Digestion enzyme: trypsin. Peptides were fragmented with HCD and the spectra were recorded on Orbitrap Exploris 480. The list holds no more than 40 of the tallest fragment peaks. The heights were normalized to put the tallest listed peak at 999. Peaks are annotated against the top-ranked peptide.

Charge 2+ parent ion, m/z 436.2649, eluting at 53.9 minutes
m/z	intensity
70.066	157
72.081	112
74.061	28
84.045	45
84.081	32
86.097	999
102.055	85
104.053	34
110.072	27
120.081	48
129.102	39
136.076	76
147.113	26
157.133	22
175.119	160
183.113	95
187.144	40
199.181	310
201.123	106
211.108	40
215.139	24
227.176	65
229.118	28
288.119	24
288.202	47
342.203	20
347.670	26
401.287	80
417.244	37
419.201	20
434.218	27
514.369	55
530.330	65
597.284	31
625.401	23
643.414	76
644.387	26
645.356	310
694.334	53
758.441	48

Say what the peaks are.
- 175.12: y1 +R
- 417.24: y3 +IE
- 530.33: y4 +L
- 645.36: y5 +D
- 758.44: y6 +I
- 227.18: b2 +LI
- 342.20: b3 +D
- 199.18: a2
- 201.12: internal ID-28
- 229.12: internal ID
- 84.05: imm. E-18
- 86.10: imm. L/I
- 102.06: imm. E

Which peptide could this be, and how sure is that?
LIDLIER (0.99)

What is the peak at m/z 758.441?
That peak, m/z 758.441, is y6: the last 6 residues (IDLIER), charge 1+.

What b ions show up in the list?
b2 and b3.

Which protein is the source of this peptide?
DEAD/DEAH box helicase domain protein (Pden_1743, A1B2U6), residues 201 to 207.